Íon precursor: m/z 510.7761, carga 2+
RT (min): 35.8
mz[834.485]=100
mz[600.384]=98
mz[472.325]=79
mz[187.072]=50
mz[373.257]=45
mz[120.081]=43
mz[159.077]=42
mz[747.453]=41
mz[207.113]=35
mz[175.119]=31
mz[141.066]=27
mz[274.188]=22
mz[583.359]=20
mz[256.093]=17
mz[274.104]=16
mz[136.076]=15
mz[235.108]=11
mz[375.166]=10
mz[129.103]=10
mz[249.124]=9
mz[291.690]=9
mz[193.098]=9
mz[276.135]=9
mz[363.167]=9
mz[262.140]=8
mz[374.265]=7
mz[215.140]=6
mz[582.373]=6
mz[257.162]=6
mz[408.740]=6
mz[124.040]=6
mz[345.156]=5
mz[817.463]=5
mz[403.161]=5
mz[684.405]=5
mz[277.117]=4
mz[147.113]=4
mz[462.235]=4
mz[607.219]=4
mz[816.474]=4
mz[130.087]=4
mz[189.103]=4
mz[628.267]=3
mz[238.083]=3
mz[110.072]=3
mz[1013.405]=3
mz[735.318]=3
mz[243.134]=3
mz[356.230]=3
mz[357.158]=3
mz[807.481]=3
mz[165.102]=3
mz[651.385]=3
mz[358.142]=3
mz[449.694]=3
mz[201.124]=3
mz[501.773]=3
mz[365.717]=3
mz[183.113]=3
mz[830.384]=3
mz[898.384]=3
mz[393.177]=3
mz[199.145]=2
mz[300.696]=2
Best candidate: GESFQVVVR
How sure: 99%
Elemental formula: C45H73N13O14
Monoisotopic mass: 1019.5400 Da
Intensity explained: 79%
Bonds covered: 7 of 8
Peak labels:
  120.08 imm. F
  159.08 a2
  175.12 y1
  187.07 b2
  199.15 VV internal
  207.11 SF-CO internal
  235.11 SF internal
  256.09 b3-H2O
  257.16 y2-NH3
  274.10 b3
  274.19 y2
  276.14 FQ internal
  300.70 y5++
  345.16 SFQ-H2O internal
  356.23 y3-NH3
  363.17 SFQ internal
  365.72 y6-NH3++
  373.26 y3
  403.16 b4-H2O
  408.74 y7-H2O++
  462.24 SFQV internal
  472.33 y4
  501.77 precursor-H2O++
  583.36 y5-NH3
  600.38 y5
  747.45 y6
  816.47 y7-H2O
  817.46 y7-NH3
  834.49 y7

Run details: The biological material was derived from Homo sapiens. Fragmentation by HCD.